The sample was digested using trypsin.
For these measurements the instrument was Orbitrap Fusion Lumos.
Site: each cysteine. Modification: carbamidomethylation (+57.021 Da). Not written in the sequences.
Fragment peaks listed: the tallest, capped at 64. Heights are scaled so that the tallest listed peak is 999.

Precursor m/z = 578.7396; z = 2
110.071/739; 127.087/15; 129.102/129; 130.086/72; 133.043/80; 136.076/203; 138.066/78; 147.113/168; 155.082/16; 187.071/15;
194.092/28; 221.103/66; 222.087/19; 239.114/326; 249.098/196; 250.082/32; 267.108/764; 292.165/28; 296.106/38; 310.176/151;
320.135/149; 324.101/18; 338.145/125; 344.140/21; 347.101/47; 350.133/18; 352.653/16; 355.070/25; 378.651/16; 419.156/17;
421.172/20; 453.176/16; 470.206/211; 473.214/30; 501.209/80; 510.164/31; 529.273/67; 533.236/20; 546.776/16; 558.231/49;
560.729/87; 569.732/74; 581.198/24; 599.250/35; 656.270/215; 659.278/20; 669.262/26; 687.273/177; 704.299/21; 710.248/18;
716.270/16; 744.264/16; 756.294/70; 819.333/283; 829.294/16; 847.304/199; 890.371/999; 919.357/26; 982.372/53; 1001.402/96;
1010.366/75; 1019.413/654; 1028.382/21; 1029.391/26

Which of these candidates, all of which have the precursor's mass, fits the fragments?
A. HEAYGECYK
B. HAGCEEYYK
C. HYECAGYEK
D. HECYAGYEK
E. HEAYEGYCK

A: HEAYGECYK.

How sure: 0.99
Annotation: 147.113 (y1), 310.176 (y2), 470.206 (y3), 599.250 (y4), 656.270 (y5), 819.333 (y6), 890.371 (y7), 1019.413 (y8), 267.108 (b2), 338.145 (b3), 501.209 (b4), 558.231 (b5), 687.273 (b6), 344.140 (b6^2+), 847.304 (b7), 1010.366 (b8), 129.102 (y1-18), 130.086 (y1-17), 292.165 (y2-18), 453.176 (y3-17), 1001.402 (y8-18), 249.098 (b2-18), 320.135 (b3-18), 669.262 (b6-18), 829.294 (b7-18), 239.114 (a2), 473.214 (a4), 659.278 (a6), 982.372 (a8), 569.732 (precursor-18^2+), 187.071 (internal-GE), 296.106 (internal-CY-28), 324.101 (internal-CY), 347.101 (internal-GEC), 350.133 (internal-YGE), 421.172 (internal-EAYG), 510.164 (internal-YGEC), 110.071 (H immonium), 133.043 (C(cam) immonium), 136.076 (Y immonium)